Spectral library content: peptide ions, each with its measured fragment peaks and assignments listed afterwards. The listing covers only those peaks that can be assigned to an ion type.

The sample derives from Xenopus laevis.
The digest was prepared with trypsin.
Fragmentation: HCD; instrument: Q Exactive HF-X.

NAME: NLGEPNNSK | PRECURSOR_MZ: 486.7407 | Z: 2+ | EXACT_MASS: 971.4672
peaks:
102.055,"11" E immonium
129.102,"100" y1-H2O
130.086,"21" y1-NH3
147.113,"34" y1
200.140,"91" a2
211.108,"6" b2-NH3
228.134,"23" b2
234.145,"6" y2
285.156,"6" b3
326.146,"7" PNN internal
348.187,"10" y3
541.272,"8" y5-H2O
542.256,"14" y5-NH3
559.283,"63" y5
727.335,"6" y7-H2O
728.324,"7" y7-NH3
745.348,"46" y7
Assignment confidence: 99%

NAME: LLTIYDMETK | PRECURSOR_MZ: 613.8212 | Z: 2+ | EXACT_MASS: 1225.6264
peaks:
102.055,"10" E immonium
104.053,"5" M immonium
129.102,"51" y1-H2O
130.086,"12" y1-NH3
136.076,"34" Y immonium
147.113,"17" y1
187.144,"38" LT-CO internal
197.128,"11" LT-H2O internal
199.180,"100" a2
215.139,"29" LT internal
227.175,"41" b2
248.160,"22" y2
279.098,"6" YD internal
310.213,"16" b3-H2O
328.223,"13" b3
359.192,"8" y3-H2O
377.202,"11" y3
392.180,"5" IYD internal
410.138,"5" YDM internal
493.227,"6" TIYD internal
508.244,"21" y4
539.180,"8" YDME internal
623.269,"14" y5
786.332,"58" y6
899.419,"14" y7
1000.464,"38" y8
1113.550,"6" y9
Assignment confidence: 99%

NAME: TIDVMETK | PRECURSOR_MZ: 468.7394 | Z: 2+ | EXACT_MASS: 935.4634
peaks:
102.055,"4" E immonium
104.053,"4" M immonium
129.102,"23" y1-H2O
130.086,"7" y1-NH3
147.113,"14" y1
187.108,"5" DV-CO internal
187.144,"100" a2
197.128,"3" b2-H2O
201.123,"4" ID-CO internal
215.103,"8" DV internal
215.139,"8" b2
229.118,"3" ID internal
230.150,"4" y2-H2O
248.160,"18" y2
261.090,"6" ME internal
330.165,"4" b3
346.142,"6" DVM internal
359.192,"9" y3-H2O
362.138,"3" MET internal
377.202,"6" y3
475.185,"3" DVME internal
508.244,"9" y4
607.311,"5" y5
722.338,"37" y6
Assignment confidence: 99%

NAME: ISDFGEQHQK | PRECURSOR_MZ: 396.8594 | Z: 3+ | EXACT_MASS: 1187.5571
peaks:
101.071,"10" Q immonium
102.055,"6" E immonium
110.071,"28" H immonium
120.081,"100" F immonium
129.102,"38" y1-H2O
130.086,"14" y1-NH3
147.113,"23" y1
173.128,"22" a2
201.123,"17" b2
257.160,"9" y2-H2O
258.142,"11" y2-NH3
275.171,"7" y2
363.679,"12" y6++
412.230,"15" y3
428.702,"5" y7-NH3++
437.214,"22" y7++
452.188,"6" GEQH internal
494.726,"5" y8++
522.277,"6" y4-H2O
523.261,"7" y4-NH3
540.288,"6" y4
669.333,"9" y5
709.327,"9" y6-NH3
726.352,"51" y6
873.418,"15" y7
Assignment confidence: 99%